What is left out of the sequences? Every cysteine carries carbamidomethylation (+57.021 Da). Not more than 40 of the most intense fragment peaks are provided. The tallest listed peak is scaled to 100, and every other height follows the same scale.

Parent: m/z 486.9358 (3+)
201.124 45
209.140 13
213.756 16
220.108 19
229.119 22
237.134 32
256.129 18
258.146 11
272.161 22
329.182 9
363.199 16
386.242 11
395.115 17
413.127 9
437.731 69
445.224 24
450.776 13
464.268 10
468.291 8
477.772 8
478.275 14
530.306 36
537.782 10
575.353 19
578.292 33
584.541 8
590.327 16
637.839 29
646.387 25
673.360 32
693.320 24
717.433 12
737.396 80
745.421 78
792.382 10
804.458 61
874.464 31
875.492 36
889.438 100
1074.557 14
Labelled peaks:
363.199: y3 +TSR
578.292: y5 +SQ
693.320: y6 +D
792.382: y7 +V
889.438: y8 +P
445.224: y8++
1074.557: y10 +GK
537.782: y10++
637.839: y11++ +K(lac)
673.360: y12++ +A
590.327: b11-H2O++
329.182: int(AK(lac)G)
386.242: int(K(lac)GK)
Assignment: IAK(lac)GKPVDSQTSR
Estimated probability: 75%
Observed mass: 1457.786 Da

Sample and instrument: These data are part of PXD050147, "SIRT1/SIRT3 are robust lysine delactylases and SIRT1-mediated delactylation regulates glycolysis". The sample derives from Homo sapiens. Sample conditions: strain: HepG2; material: cells; health: hepatoblastoma; genotype: SIRT1 knockout; extract: lysine lactylation peptide enrichment (pan anti-Kla). Digestion was done with trypsin. The fragmentation method was HCD, and the measurements were made on Q Exactive HF.